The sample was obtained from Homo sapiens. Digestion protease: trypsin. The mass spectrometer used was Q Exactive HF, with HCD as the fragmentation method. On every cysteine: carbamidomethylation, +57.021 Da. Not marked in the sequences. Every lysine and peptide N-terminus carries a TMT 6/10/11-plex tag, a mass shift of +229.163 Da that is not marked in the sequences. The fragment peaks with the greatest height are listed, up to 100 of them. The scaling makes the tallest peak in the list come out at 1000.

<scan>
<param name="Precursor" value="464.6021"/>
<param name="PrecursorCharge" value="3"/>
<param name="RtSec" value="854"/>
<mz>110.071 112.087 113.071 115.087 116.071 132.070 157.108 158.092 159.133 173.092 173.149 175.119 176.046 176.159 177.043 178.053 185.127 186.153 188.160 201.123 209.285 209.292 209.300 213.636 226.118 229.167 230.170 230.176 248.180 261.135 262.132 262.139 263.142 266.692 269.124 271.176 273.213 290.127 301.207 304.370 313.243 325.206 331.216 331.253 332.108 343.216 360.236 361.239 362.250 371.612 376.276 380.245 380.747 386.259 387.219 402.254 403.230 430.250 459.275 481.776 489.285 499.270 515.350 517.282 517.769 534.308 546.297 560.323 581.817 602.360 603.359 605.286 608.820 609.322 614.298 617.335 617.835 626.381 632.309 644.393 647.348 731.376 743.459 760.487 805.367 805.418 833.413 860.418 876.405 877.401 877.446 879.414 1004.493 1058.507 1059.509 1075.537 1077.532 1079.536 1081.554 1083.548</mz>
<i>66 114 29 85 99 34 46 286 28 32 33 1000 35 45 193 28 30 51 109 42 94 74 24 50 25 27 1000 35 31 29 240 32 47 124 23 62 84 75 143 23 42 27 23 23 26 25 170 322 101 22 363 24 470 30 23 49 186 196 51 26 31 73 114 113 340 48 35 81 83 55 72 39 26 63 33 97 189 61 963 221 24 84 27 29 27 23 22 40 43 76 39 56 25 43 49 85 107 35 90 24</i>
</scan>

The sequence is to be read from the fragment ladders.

The neutral mass is 1390.784 Da for the 3+ precursor at m/z 464.6021.

b series, read from the N-terminus, starting from a proton (1.007):
b1 301.207: +300.200 = A with the terminal +229.16
b2 430.250: +129.043 = E
b3 517.282: +87.032 = S
b4 632.309: +115.027 = D
b5 731.376: +99.067 = V
b6 860.418: +129.042 = E
Subtract the last b ion from the whole peptide (MH+, less water): 513.36 = a gap that fits K(+229.16) + R (order open)

That gives AESDVE<513.36>; these steps do not settle the rest.

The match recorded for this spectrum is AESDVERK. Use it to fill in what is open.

RK(+229.16) accounts for the 513.36 gap (calc. 513.359).
Whole peptide: calculated 1390.782 Da, measured 1390.784.

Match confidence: very high
Peak assignments:
  112.087 immonium R-17
  230.170 cleaved tag
  266.692 y2(2+)
  273.213 a1
  301.207 b1
  331.216 y3(2+)
  332.108 internal-ESD
  376.276 y1
  380.747 y4(2+)
  402.254 a2
  430.250 b2
  481.776 y6(2+)
  489.285 a3
  499.270 b3-18
  515.350 y2-17
  517.282 b3
  546.297 y7(2+)
  614.298 b4-18
  632.309 b4
  644.393 y3-17
  731.376 b5
  743.459 y4-17
  760.487 y4
  860.418 b6